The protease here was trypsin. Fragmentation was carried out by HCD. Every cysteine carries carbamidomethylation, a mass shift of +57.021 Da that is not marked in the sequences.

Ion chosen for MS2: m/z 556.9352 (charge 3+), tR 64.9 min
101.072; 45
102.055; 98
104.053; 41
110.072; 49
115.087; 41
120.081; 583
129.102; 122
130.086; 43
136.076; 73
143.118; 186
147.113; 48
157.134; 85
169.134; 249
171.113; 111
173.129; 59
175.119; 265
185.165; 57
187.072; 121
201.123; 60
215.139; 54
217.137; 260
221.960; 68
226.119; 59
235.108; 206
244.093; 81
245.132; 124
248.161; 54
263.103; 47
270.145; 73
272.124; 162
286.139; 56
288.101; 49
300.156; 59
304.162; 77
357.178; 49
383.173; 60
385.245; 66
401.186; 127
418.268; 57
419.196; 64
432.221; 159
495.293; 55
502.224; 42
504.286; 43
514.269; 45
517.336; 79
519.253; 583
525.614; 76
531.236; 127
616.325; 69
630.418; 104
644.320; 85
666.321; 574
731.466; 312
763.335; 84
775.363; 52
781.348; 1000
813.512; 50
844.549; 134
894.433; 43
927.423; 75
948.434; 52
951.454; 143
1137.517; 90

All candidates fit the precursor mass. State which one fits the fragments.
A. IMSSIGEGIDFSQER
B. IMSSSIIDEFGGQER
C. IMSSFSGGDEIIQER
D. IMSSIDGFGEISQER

Result: A, IMSSIGEGIDFSQER.

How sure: 99%
Annotated peaks:
101.07  Imm-Q
102.06  Imm-E
104.05  Imm-M
120.08  Imm-F
143.12  IG-CO internal
171.11  IG internal
173.13  SI-CO internal
175.12  y(1)
187.07  GE internal
201.12  SI internal
217.14  a(2)
235.11  FS internal
244.09  GEG internal
245.13  b(2)
263.10  DF internal
286.14  GID internal
300.16  IGE internal
304.16  y(2)
357.18  IGEG internal
401.19  b(4)-H2O
419.20  b(4)
432.22  y(3)
502.22  y(4)-NH3
514.27  b(5)-H2O
519.25  y(4)
666.32  y(5)
763.34  y(6)-H2O
775.36  b(8)
781.35  y(6)
894.43  y(7)
951.45  y(8)
1137.52  y(10)